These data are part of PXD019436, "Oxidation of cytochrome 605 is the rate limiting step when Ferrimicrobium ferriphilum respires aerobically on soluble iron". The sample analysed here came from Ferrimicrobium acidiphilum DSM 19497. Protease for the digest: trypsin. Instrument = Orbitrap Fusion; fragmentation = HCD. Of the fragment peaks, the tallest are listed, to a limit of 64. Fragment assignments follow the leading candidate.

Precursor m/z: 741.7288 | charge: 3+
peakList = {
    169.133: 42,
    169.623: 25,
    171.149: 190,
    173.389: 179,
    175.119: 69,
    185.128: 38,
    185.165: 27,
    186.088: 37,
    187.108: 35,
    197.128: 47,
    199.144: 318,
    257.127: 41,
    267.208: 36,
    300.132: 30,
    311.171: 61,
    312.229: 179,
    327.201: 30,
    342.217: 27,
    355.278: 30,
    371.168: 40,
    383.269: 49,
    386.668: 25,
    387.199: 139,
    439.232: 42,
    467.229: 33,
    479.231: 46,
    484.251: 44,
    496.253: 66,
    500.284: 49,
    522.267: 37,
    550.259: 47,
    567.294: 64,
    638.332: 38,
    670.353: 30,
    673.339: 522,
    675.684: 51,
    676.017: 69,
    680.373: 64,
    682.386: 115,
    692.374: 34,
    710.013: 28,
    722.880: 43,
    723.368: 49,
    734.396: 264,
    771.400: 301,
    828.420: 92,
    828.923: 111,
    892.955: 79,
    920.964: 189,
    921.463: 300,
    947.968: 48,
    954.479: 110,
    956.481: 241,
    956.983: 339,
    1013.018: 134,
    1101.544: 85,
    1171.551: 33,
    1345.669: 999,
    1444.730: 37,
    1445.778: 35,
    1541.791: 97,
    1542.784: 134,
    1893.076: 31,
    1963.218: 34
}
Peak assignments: [(169.133, "PV-CO internal"), (171.149, "a2"), (175.119, "y1"), (185.128, "IA internal"), (186.088, "AN internal"), (197.128, "PV internal"), (199.144, "b2"), (257.127, "AGGA internal"), (300.132, "GGAN internal"), (311.171, "NPV internal"), (312.229, "b3"), (383.269, "b4"), (387.199, "y3"), (500.284, "y4"), (673.339, "y11^2"), (675.684, "y19^3"), (676.017, "y19^3+i"), (682.386, "b8"), (722.880, "y12^2"), (734.396, "y6"), (771.400, "y13^2"), (828.420, "y14^2"), (828.923, "y14^2+i"), (920.964, "y17^2"), (921.463, "y17^2+i"), (947.968, "y18-NH3^2"), (954.479, "y8"), (956.481, "y18^2"), (956.983, "y18^2+i"), (1013.018, "y19^2"), (1101.544, "y9"), (1345.669, "y11"), (1444.730, "y12"), (1541.791, "y13"), (1542.784, "y13+i")]
Plausible peptides:
#1 VVIAGGANPVPFFGYPHLPDR, near certain, 99%
Mods: none; Elemental formula: C106H155N27O26; Monoisotopic mass: 2222.1637 Da; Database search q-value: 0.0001; Source protein: Putative acetolactate synthase large subunit IlvX (ilvX1, A0A0D8FU94); Protein positions: 268-288; Protein's organism: Ferrimicrobium acidiphilum